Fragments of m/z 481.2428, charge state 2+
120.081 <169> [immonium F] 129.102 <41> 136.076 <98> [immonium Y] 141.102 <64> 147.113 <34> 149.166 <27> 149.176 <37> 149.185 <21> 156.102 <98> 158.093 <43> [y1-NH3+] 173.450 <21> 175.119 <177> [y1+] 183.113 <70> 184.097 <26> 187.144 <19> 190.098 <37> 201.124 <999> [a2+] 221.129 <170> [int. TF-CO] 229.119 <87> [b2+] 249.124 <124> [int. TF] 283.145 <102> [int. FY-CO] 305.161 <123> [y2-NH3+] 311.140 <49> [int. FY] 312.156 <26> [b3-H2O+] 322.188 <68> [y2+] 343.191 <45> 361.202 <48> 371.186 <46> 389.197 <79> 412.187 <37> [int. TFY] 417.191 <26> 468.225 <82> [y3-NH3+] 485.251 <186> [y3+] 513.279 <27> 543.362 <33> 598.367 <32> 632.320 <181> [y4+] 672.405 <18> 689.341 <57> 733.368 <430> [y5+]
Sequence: DITFYFR, confident
Modified residues: none; Molecular formula: C47H64N10O12; Error: +0.6 ppm; Intensity explained: 78%; Bonds covered: 5 of 6; Protein: Shikimate dehydrogenase (NADP(+)) (aroE, D5RE32); Species: Fusobacterium nucleatum; Observed mass: 960.471 Da; Residues whose order the peaks leave open: D1-I2

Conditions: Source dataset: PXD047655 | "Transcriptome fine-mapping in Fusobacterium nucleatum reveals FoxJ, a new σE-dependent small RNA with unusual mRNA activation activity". Sample source (organism): Fusobacterium nucleatum subsp. nucleatum ATCC 23726. Sample conditions: strain: ATCC 23726; material: cells; genome: NZ_CP028109.1. Digested with trypsin. For these measurements the instrument was Orbitrap Fusion and fragmentation was done by HCD.